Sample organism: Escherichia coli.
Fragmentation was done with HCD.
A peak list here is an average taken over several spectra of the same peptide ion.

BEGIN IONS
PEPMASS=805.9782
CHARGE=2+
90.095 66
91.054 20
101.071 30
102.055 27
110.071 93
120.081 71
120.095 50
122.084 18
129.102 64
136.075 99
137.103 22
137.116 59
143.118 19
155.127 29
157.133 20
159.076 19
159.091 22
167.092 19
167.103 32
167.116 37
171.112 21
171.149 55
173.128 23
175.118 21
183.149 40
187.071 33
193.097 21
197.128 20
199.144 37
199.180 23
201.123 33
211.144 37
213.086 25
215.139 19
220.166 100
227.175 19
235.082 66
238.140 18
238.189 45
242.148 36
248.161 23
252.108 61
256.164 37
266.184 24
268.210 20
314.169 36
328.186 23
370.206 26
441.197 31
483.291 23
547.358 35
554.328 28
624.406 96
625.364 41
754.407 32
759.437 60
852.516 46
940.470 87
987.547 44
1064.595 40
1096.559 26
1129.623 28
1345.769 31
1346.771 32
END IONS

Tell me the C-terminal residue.
Arginine (R).

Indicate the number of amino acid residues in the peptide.
15 residues in total.

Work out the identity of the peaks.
[(256.164, "y(2)"), (624.406, "y(6)"), (852.516, "y(8)"), (1064.595, "y(10)"), (1345.769, "y(13)"), (266.184, "b(2)"), (547.358, "b(5)"), (759.437, "b(7)"), (987.547, "b(9)"), (1129.623, "b(11)"), (167.116, "y(1)-18"), (238.189, "a(2)"), (441.197, "int. PDID"), (1346.771, "y(13) 13C")]

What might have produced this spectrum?
R[Label:13C(6)15N(4)]VPLAPDIDAAIIAR[Label:13C(6)15N(4)]
How sure: 99%

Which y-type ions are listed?
y2, y6, y8, y10 and y13.